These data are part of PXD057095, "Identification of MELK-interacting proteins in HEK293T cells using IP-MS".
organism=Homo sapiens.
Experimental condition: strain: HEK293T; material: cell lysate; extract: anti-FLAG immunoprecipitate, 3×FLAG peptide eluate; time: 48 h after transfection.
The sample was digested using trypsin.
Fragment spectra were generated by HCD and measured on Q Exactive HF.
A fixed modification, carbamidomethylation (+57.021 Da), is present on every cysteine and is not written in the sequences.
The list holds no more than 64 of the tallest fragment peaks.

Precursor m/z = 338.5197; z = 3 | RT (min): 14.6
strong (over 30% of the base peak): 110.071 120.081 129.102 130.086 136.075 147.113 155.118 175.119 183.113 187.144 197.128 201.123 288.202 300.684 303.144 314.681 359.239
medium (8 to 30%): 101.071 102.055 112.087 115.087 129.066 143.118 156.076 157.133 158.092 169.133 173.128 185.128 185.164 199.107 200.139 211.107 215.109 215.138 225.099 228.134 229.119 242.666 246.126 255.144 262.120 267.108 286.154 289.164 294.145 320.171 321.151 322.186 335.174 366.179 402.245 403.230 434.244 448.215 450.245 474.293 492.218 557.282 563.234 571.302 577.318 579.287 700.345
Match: TLVEHVGMK (99%)
Mass error: -0.3 ppm | Source protein: Pumilio homolog 3 (PUM3, Q15397) | Residues: 580-588 | Organism: Homo sapiens | Observed mass: 1012.537 Da | Residues the ladder does not order: T1-L2, G7-M8
Peak identities: 147.113: y1 | 187.144: a2 | 129.102: y1-H2O | 130.086: y1-NH3 | 197.128: b2-H2O | 110.071: imm H | 215.138: b2 | 335.174: y3 | 434.244: y4 | 571.302: y5 | 286.154: y5++ | 700.345: y6 | 366.179: internal VEH | 102.055: imm E